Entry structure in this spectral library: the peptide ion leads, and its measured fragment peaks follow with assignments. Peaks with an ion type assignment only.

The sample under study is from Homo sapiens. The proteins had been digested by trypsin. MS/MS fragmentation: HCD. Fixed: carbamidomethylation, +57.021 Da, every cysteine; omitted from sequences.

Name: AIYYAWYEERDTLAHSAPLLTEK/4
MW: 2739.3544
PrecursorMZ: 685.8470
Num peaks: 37
102.055 6 immonium E
110.071 33 immonium H
129.102 23 y1-H2O
130.086 9 y1-NH3
136.075 100 immonium Y
147.112 19 y1
157.133 95 a2
159.091 13 immonium W
185.128 32 b2
207.113 6 int YA-CO
211.144 5 int PL
235.107 6 int YA
258.144 7 y2-H2O
299.139 37 int YY-CO
327.133 17 int YY
348.191 7 b3
377.202 10 y3
398.169 10 int YYA
489.273 5 y9-H2O++
490.283 5 y4
498.279 11 y9++
700.424 17 y6
720.364 8 y18+++
744.041 14 y19+++
771.457 7 y7
798.397 8 y20+++
798.730 19 y20+++ M+1
852.750 10 y21+++
853.085 19 y21+++ M+1
858.492 18 y8
905.469 6 y16++
987.002 9 y17++
987.505 11 y17++ M+1
995.553 6 y9
1080.038 8 y18++
1115.555 14 y19++
1561.700 5 b12
ID confidence: 0.99

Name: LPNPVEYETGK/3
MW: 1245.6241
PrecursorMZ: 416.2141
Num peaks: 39
129.102 12 y1-H2O
130.086 4 y1-NH3
136.076 37 immonium Y
147.113 9 y1
169.134 6 int PV-CO
183.149 3 a2
184.108 2 int PN-CO
186.124 4 y2-H2O
197.128 2 int PV
204.134 16 y2
211.145 5 b2
212.103 24 int PN
265.118 6 int EY-CO
275.103 5 int EY-H2O
287.171 3 y3-H2O
293.113 6 int EY
299.148 12 y5++
305.182 48 y3
307.177 6 b3-H2O
309.154 6 int PNP
325.187 37 b3
394.245 6 a4
405.213 32 b4-NH3
408.224 6 int PNPV
422.240 50 b4
434.225 28 y4
493.314 10 a5
504.285 4 b5-NH3
521.309 35 b5
537.265 3 int PNPVE
567.277 3 y10++
579.275 4 y5-H2O
597.288 63 y5
622.359 2 a6
650.351 27 b6
708.321 36 y6-H2O
726.330 100 y6
813.414 6 b7
922.452 3 y8
ID confidence: 0.99

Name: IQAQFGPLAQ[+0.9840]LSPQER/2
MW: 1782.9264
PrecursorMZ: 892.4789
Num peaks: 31
175.122 7 y1
200.106 21 int QA
225.127 10 b2-NH3
242.153 59 b2
268.170 2 int GPL
276.139 3 int QF
302.153 2 int FGP
313.192 25 b3
328.165 12 int QAQ
333.161 2 int QFG
347.177 4 int AQF
404.199 3 int AQFG
415.239 2 int FGPL
441.253 15 b4
475.234 3 int QAQF
512.256 3 y4-NH3
529.280 40 y4
570.310 3 y10++
588.320 11 b5
616.315 40 y5
628.321 3 b6-NH3
645.347 3 b6
729.400 26 y6
858.447 31 y7
929.480 23 y8
1139.622 63 y10
1168.654 3 b11
1196.647 100 y11
1343.718 56 y12
1471.785 10 y13
1542.818 28 y14
ID confidence: 0.99